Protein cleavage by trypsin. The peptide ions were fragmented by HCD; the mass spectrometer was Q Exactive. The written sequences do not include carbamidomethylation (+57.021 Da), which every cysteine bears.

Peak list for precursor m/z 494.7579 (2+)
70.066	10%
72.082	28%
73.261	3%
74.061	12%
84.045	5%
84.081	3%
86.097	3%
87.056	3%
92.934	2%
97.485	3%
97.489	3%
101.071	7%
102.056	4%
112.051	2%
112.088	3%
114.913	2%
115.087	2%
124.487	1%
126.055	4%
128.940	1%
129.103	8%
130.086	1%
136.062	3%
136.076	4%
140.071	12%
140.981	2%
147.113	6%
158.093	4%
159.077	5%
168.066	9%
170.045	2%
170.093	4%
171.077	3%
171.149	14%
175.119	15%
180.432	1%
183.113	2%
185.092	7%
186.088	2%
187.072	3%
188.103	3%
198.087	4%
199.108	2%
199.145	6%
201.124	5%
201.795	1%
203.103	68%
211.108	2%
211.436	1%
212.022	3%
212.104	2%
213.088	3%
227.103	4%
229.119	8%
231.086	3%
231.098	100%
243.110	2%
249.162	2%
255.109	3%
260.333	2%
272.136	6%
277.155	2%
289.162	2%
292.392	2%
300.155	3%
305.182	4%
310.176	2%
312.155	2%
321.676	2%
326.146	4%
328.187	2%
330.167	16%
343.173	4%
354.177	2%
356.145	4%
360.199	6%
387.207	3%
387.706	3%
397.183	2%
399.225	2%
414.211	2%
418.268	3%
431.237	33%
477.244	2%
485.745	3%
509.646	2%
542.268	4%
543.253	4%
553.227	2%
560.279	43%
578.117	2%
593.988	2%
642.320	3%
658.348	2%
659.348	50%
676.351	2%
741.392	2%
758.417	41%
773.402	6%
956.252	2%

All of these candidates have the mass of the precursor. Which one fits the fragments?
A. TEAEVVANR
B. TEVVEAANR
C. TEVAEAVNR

Option B. Matched b and y ions per candidate: 5 for A, 9 for B and 6 for C.

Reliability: 99%
Marked peaks: 72.082 (imm. V) | 74.061 (a1) | 84.045 (imm. E-H2O) | 87.056 (imm. N) | 102.056 (imm. E) | 112.088 (imm. R-NH3) | 158.093 (y1-NH3) | 171.149 (internal-VV-CO) | 175.119 (y1) | 186.088 (internal-AN) | 199.145 (internal-VV) | 201.124 (internal-EV-CO) | 203.103 (a2) | 211.108 (internal-EV-H2O) | 213.088 (b2-H2O) | 229.119 (internal-EV) | 231.098 (b2) | 272.136 (y2-NH3) | 289.162 (y2) | 300.155 (internal-VEA) | 310.176 (internal-EVV-H2O) | 312.155 (b3-H2O) | 328.187 (internal-EVV) | 330.167 (b3) | 343.173 (y3-NH3) | 360.199 (y3) | 399.225 (internal-VVEA) | 414.211 (y4-NH3) | 431.237 (y4) | 542.268 (y5-H2O) | 543.253 (y5-NH3) | 560.279 (y5) | 642.320 (y6-NH3) | 659.348 (y6) | 741.392 (y7-NH3) | 758.417 (y7)